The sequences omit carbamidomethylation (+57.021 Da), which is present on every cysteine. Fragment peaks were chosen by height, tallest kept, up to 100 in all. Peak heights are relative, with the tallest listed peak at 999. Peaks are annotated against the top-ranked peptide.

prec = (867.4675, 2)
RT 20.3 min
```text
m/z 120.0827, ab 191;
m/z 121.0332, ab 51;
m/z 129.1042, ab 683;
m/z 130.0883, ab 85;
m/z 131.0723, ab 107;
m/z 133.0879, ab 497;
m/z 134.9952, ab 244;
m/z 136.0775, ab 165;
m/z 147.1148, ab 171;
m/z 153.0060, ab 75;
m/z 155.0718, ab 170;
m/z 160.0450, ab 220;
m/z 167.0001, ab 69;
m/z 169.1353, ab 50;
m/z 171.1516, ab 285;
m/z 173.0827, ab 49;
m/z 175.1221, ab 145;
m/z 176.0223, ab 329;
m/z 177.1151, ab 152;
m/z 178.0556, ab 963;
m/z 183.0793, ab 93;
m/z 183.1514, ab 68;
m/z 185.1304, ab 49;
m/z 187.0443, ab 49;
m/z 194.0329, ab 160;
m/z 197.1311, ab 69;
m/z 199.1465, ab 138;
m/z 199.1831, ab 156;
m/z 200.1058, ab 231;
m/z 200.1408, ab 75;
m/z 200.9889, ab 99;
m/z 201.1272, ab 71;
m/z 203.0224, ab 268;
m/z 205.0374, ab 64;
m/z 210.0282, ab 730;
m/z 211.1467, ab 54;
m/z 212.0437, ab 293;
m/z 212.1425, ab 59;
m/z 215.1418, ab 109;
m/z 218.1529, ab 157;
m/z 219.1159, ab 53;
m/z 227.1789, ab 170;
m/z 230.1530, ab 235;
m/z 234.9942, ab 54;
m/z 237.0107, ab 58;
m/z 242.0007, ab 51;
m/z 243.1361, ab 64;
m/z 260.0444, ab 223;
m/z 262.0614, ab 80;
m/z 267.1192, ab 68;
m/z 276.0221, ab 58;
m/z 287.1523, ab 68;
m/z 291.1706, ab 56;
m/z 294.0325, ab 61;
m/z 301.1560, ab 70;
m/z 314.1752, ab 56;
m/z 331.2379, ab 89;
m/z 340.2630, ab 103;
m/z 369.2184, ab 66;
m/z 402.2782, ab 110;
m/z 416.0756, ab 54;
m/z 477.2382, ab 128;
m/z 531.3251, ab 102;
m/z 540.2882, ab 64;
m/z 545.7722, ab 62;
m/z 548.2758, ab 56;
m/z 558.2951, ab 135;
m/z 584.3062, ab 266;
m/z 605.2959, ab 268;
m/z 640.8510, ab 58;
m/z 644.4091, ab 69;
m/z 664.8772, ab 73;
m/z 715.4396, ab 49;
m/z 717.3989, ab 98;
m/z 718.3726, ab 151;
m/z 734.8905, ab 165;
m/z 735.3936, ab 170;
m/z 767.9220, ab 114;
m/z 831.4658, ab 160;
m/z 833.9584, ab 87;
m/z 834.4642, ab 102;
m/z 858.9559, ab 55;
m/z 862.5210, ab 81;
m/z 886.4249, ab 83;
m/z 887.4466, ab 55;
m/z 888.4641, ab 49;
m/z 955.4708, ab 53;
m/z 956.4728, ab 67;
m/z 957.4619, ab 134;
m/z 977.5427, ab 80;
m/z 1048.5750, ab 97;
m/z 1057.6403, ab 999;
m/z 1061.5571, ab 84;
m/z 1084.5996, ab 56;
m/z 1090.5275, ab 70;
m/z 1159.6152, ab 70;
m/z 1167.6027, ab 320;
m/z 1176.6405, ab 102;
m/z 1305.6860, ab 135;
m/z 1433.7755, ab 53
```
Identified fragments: y1 +K at 147.1148, y2 +A at 218.1529, y3 +L at 331.2379, y4 +A at 402.2782, y5 +E at 531.3251, y6 +I at 644.4091, y7 +A at 715.4396, y8 +F at 862.5210, y9 +D at 977.5427, y10 +A at 1048.5750, y11 +Q at 1176.6405, y12 +E at 1305.6860, y13 +K at 1433.7755, y13++ at 717.3989, y14++ +T at 767.9220, b2 +AQ at 200.1058, b3 +T at 301.1560, b5 +KE at 558.2951, b10 at 1090.5275, b10++ at 545.7722, y1-H2O at 129.1042, y1-NH3 at 130.0883, y2-H2O at 200.1408, y2-NH3 at 201.1272, y11-NH3 at 1159.6152, b2-NH3 at 183.0793, b5-H2O at 540.2882, precursor-NH3++ at 858.9559, imm(F) at 120.0827
Likeliest peptide: AQTKEQADFAIEALAK
Conf.: about even
Other candidates: AQTKEQADFALEALAK (about even)
Leucine and isoleucine cannot be told apart here.
Measured neutral mass: 1732.920 Da

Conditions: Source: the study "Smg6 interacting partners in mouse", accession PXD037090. Source organism: Mus musculus. Experimental condition: material: testis lysate; treatment: immunoprecipitation with anti-SMG7. The protease here was trypsin. The instrument was LTQ Orbitrap Elite, and the fragmentation method was HCD.